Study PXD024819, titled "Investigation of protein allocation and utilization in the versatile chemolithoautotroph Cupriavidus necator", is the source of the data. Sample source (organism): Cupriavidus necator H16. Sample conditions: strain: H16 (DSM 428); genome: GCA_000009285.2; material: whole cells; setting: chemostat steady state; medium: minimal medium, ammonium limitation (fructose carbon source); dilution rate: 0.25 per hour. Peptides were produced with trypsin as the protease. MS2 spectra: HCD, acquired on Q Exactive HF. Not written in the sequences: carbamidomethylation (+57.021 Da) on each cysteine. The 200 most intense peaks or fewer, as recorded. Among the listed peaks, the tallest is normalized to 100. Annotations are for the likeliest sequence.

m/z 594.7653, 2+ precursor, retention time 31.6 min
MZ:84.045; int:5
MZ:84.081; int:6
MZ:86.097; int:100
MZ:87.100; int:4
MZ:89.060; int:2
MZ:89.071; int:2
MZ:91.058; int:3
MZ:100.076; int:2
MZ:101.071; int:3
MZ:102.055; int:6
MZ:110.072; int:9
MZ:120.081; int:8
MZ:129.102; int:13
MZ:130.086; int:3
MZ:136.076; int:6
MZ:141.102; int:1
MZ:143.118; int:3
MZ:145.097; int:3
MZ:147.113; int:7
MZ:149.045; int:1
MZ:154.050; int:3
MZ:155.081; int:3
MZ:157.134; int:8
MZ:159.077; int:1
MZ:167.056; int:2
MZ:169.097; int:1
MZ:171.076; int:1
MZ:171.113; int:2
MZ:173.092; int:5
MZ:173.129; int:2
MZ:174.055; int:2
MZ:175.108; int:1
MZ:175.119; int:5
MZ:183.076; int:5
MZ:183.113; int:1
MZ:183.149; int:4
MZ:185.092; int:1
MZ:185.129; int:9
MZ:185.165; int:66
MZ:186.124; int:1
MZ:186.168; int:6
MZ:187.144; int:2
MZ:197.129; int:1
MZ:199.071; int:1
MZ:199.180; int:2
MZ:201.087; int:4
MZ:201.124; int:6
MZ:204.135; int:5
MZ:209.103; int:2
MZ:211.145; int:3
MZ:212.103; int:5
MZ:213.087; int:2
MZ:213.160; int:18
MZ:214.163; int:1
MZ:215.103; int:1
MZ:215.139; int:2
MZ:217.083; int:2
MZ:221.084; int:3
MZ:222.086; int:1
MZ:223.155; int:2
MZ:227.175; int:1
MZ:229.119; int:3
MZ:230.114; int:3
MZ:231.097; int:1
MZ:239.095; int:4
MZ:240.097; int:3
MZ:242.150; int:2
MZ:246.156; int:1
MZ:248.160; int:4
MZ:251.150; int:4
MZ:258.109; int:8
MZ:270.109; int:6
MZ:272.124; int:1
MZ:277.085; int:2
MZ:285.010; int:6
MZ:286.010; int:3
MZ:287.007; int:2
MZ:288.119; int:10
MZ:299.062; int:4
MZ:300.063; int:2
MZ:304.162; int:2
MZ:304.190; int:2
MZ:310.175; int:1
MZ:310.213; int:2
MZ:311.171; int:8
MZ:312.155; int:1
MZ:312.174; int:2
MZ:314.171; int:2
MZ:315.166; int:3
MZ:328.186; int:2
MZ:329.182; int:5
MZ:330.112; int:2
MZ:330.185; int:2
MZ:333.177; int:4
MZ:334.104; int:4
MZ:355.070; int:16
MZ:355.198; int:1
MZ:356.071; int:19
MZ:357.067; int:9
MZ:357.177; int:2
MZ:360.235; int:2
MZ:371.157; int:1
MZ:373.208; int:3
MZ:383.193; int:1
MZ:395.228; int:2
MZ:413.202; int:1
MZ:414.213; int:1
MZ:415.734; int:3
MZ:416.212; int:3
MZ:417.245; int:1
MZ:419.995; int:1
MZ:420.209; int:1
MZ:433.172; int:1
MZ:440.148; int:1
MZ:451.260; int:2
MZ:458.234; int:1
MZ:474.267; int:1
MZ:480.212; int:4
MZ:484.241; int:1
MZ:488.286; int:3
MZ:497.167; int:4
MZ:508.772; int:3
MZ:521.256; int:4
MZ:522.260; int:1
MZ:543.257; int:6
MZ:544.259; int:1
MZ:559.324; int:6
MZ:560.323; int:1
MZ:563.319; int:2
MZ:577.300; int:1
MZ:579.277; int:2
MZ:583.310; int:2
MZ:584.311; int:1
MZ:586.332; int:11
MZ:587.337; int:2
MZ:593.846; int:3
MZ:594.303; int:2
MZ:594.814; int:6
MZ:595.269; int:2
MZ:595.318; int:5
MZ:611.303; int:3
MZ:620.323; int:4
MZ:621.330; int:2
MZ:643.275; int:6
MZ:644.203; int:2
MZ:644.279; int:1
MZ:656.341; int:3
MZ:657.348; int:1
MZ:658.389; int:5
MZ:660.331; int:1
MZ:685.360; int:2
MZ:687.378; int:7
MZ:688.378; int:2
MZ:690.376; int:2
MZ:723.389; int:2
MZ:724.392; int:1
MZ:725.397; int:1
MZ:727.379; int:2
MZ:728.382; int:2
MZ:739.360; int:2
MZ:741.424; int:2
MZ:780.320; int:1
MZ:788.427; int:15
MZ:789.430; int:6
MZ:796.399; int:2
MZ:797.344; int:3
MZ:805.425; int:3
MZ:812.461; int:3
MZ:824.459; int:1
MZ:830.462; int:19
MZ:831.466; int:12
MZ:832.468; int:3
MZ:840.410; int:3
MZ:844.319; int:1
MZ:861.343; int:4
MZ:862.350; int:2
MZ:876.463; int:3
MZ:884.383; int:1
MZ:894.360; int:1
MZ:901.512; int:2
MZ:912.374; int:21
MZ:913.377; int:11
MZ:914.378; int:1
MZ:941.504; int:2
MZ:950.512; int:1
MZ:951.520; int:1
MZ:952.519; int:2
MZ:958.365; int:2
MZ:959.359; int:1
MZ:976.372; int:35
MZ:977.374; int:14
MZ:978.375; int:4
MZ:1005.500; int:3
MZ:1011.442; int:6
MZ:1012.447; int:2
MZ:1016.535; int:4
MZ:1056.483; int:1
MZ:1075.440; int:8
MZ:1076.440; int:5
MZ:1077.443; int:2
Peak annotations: immonium L/I (86.097), a2 (185.165), y7 (976.372), y7-64 (912.374), b2 (213.160), y7+i (977.374), y1-18 (129.102), y7-64+i (913.377), y8 (1075.440), y1 (147.113), a2+i (186.168), immonium E (102.055), y8-64 (1011.442), immonium K-17 (84.081), immonium Y (136.076), y5 (643.275), y2 (204.135), immonium E-18 (84.045), y8+i (1076.440), internal DW[Dioxidation]Y (497.167), y6 (861.343), immonium L/I+i (87.100), y3 (333.177), y4 (480.212), y7+2i (978.375), internal M[Oxidation]EG (334.104), y4-64 (416.212), y1-17 (130.086), y6-64 (797.344), y3-18 (315.166), y5-64 (579.277), y8-64+i (1012.447), b3 (328.186), y8+2i (1077.443), y6+i (862.350), internal DW[Dioxidation]YM[Oxidation] (644.203), y7-18 (958.365), b2+i (214.163), b3-18 (310.175), y5+i (644.279), y7-64+2i (914.378), y6-17 (844.319), internal VDW[Dioxidation] (433.172), y2-18 (186.124), internal YM[Oxidation]E (440.148)
Proposed peptide: IVDW[Dioxidation]YM[Oxidation]EGK
Certainty: probable, 90%
Mods: dioxidation on W4 and oxidation on M6
Error: -0.7 ppm
Bonds covered: 8 of 8
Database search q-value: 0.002
Taxon: Cupriavidus necator
Measured neutral mass: 1187.516 Da
Stretches of unproven order: none